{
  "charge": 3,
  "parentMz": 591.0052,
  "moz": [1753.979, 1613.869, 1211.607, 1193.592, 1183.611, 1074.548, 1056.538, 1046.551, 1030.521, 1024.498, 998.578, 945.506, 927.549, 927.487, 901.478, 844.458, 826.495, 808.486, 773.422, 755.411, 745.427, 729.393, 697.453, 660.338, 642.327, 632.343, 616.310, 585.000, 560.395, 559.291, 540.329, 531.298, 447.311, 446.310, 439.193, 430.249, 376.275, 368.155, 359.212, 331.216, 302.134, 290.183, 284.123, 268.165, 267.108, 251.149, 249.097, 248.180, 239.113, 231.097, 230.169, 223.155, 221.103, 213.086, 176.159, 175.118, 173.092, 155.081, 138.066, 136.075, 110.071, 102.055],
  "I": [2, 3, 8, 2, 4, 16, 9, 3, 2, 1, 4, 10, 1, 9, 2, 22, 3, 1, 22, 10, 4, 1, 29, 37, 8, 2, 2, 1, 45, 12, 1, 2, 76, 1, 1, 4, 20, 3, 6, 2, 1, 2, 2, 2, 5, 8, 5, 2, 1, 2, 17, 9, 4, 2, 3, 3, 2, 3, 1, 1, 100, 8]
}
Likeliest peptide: [TMT6plex]-EAQ[Deamidated]TIATEHLAK[TMT6plex]
ID confidence: 99%
Other possibilities: n/a
PTMs: a TMT 6/10/11-plex tag on the N-terminus, deamidation on Q3 and a TMT 6/10/11-plex tag on K12
Elemental formula: C72[13C]8H133N17[15N]2O25
Monoisotopic mass: 1769.9929 Da
Mass error: +0.5 ppm
Explained intensity: 94%
Backbone bonds with an ion: 11 of 11
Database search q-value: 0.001
Order not shown by the fragments: none
Labelled peaks:
mz,ion
102.055,imm. E
110.071,imm. H
155.081,internal-AT-H2O
173.092,internal-AT
213.086,internal-Q[Deamidated]T-H2O
223.155,internal-HL-CO
230.169,whole tag
231.097,internal-Q[Deamidated]T
239.113,internal-EH-CO
249.097,internal-EH-H2O
251.149,internal-HL
267.108,internal-EH
284.123,internal-AQ[Deamidated]T-H2O
302.134,internal-AQ[Deamidated]T
331.216,a1
359.212,b1
368.155,internal-TEH
376.275,y1
430.249,b2
439.193,internal-ATEH
447.311,y2
531.298,a3
559.291,b3
560.395,y3
585.000,precursor-H2O^3
632.343,a4
642.327,b4-H2O
660.338,b4
697.453,y4
745.427,a5
755.411,b5-H2O
773.422,b5
808.486,y5-H2O
826.495,y5
844.458,b6
927.487,b7-H2O
927.549,y6
945.506,b7
998.578,y7
1046.551,a8
1056.538,b8-H2O
1074.548,b8
1183.611,a9
1193.592,b9-H2O
1211.607,b9

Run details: organism=Nematostella vectensis. Sample details: material: decellularized mesoglea (extracellular matrix). The protease used was trypsin. Instrument = Q Exactive.